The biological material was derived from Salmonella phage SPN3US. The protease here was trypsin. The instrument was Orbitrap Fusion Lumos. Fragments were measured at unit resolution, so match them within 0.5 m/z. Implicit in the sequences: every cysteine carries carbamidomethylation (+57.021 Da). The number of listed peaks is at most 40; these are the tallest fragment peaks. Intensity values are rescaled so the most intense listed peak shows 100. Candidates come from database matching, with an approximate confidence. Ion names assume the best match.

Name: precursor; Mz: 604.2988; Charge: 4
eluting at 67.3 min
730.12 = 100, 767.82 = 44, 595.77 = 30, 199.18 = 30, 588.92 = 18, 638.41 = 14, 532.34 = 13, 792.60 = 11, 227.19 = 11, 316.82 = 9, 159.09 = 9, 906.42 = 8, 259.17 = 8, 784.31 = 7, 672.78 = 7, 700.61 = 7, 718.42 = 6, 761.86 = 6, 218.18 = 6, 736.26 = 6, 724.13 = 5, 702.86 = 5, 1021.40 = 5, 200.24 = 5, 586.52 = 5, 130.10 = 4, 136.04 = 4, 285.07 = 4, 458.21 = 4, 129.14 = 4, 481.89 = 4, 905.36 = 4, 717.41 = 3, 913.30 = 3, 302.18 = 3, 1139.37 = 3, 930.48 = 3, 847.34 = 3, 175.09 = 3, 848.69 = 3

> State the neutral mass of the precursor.
The calculation (m/z − 1.00728) × 4 returns 2413.166 Da.

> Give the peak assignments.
{"imm. Y": 136.04, "imm. W": 159.09, "y(1)": 175.09, "a(2)": 199.18, "b(2)": 227.19, "y(3)(2+)": 259.17, "y(4)(2+)": 316.82, "y(7)(2+)": 481.89, "y(8)(2+)": 532.34, "y(9)(2+)": 588.92, "y(10)(2+)": 638.41, "y(15)(3+)": 672.78, "y(11)(2+)": 702.86, "b(6)": 718.42, "y(17)(3+)": 730.12, "y(18)(3+)": 767.82, "y(12)(2+)": 784.31, "b(7)": 847.34, "y(14)(2+)": 930.48, "b(9)": 1139.37}

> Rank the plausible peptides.
* LLGDRYEYEVITTNDDRWR	99%